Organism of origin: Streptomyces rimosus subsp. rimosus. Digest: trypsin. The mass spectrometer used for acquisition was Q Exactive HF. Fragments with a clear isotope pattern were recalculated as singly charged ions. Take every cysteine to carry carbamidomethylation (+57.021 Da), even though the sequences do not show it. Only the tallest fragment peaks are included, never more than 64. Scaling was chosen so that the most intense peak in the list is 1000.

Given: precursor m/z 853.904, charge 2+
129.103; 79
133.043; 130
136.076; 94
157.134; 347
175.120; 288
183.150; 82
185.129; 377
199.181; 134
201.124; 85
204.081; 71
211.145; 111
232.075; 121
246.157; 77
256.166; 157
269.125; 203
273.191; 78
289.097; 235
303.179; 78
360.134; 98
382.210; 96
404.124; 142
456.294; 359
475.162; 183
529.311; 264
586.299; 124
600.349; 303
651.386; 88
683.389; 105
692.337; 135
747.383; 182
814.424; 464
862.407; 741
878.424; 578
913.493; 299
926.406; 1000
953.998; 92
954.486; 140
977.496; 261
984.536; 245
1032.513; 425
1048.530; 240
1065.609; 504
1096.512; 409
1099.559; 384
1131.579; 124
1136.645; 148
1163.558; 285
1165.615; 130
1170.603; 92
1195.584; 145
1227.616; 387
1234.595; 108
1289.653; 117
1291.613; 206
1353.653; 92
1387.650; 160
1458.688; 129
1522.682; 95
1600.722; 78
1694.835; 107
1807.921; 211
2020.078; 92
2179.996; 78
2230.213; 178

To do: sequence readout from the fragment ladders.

Neutral precursor mass: 1705.793 Da, from m/z 853.904 at charge 2+.

y series, C-terminal end first, starting from the mass of water plus a proton (19.018):
y1 175.120: +156.102 = R
y2 246.157: +71.037 = A
y4 456.294: +210.137 = a gap, perhaps L/I + P
y6 600.349: +144.055 = a gap, perhaps G + S
y7 747.383: +147.034 = M(+15.99)
y8 878.424: +131.041 = M
y9 977.496: +99.072 = V
y10 1048.530: +71.034 = A
y11 1163.558: +115.028 = D
y12 1234.595: +71.037 = A
y13 1291.613: +57.018 = G
y15 1522.682: +231.069 = a gap, perhaps A + C(+57.02)
What is left from the last y ion to MH+: 184.12 = a gap, perhaps A + L/I

b series, N-terminal residue first, counted from a proton (1.007):
b2 185.129: +184.122 = a gap, perhaps A + L/I
b3 256.166: +71.037 = A

Joining the ladders at b 256.166 and y 1291.613: 160.03 = C(+57.02)

So far the sequence reads [184.122]ACGADAVMM[Oxidation][144.055][210.137]AR, with masses in place of the unread parts.

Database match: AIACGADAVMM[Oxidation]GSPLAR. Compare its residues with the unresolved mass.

AI accounts for the 184.122 gap (calc. 184.121).
GS accounts for the 144.055 gap (calc. 144.053).
PL accounts for the 210.137 gap (calc. 210.137).
Whole peptide: calculated 1705.795 Da, measured 1705.793.

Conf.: firm, 98%
Explained peaks: y_8+ at 878.424, y_8-CH4SO+ at 814.424, y_13-CH4SO+ at 1227.616, y_11-CH4SO+ at 1099.559, b_2+ at 185.129, y_4+ at 456.294, a_2+ at 157.134, y_6+ at 600.349, y_9-CH4SO+ at 913.493, y_1+ at 175.120, y_11+ at 1163.558, y_9+ at 977.496, y_10-CH4SO+ at 984.536, y_10+ at 1048.530, internal ACG at 289.097, y_13+ at 1291.613, y_7+ at 747.383, y_14-CH4SO+ at 1387.650, b_3+ at 256.166, internal CGAD at 404.124, imm C(cam) at 133.043, y_15-CH4SO+ at 1458.688, y_12+ at 1234.595, y_7-CH4SO+ at 683.389, internal ACGA at 360.134, y_15+ at 1522.682, y_12-CH4SO+ at 1170.603, y_2+ at 246.157